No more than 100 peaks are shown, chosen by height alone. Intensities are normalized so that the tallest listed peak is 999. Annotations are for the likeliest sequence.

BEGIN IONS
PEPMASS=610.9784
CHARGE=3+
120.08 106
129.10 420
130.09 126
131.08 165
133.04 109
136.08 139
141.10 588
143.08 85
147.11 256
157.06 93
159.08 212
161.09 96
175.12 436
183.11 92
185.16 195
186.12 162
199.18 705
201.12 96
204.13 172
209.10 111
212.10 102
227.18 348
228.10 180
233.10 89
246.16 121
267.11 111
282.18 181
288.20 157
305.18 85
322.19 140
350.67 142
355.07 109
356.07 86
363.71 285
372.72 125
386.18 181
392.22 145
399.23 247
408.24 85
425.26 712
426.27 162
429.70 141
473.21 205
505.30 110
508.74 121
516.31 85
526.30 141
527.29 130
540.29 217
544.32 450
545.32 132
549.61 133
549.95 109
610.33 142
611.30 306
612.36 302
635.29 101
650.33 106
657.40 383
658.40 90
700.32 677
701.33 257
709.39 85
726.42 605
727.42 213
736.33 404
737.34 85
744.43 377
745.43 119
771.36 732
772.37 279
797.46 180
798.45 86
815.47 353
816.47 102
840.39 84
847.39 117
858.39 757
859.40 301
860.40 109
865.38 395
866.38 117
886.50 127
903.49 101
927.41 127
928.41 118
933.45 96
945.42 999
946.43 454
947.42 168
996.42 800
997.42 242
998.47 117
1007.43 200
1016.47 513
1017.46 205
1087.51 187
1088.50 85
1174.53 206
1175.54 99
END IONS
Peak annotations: y1 = 175.12, y2 = 288.20, y3 = 425.26, y4 = 540.29, y5 = 700.32, y5^2 = 350.67, y6 = 771.36, y6^2 = 386.18, y7 = 858.39, y7^2 = 429.70, y8 = 945.42, y8^2 = 473.21, y9 = 1016.47, y9^2 = 508.74, y10 = 1087.51, y11 = 1174.53, b1 = 186.12, b5 = 544.32, b6 = 657.40, b7 = 744.43, b7^2 = 372.72, b8 = 815.47, b8^2 = 408.24, b9 = 886.50, y7-H2O = 840.39, y8-H2O = 927.41, b2-NH3 = 282.18, b2-H2O^2 = 141.10, b5-H2O = 526.30, b7-H2O = 726.42, b7-H2O^2 = 363.71, b8-H2O = 797.46, b8-NH3 = 798.45, b8-H2O^2 = 399.23, SA-CO internal = 131.08, AA internal = 143.08, SA internal = 159.08, LS-H2O internal = 183.11, LS internal = 201.12, immonium C(cam) = 133.04, y3 iso1 = 426.27, b5 iso1 = 545.32, b6 iso1 = 658.40, y5 iso1 = 701.33, b7-H2O iso1 = 727.42, b7 iso1 = 745.43, y6 iso1 = 772.37, b8 iso1 = 816.47, y7 iso1 = 859.40, y7 iso2 = 860.40, y8-H2O iso1 = 928.41, y8 iso1 = 946.43, y8 iso2 = 947.42, y9 iso1 = 1017.46, y11 iso1 = 1175.54
ID: (+57.02)-KLSSALSAASSAC(+57.02)DHIR (prob. 0.55) / K(+57.02)LSSALSAASSAC(+57.02)DHIR (prob. 0.30)
The doubt is over which residue is modified.
Observed mass: 1829.913 Da

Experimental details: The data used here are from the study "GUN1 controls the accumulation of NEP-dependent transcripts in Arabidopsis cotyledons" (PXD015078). Taxon: Arabidopsis thaliana. The sample: strain: Col-0; genotype: wild type; material: seedlings (cotyledons); treatment: lincomycin; time: 6 days after sowing; extract: soluble protein fraction. Protease for the digest: trypsin. MS used: Q Exactive.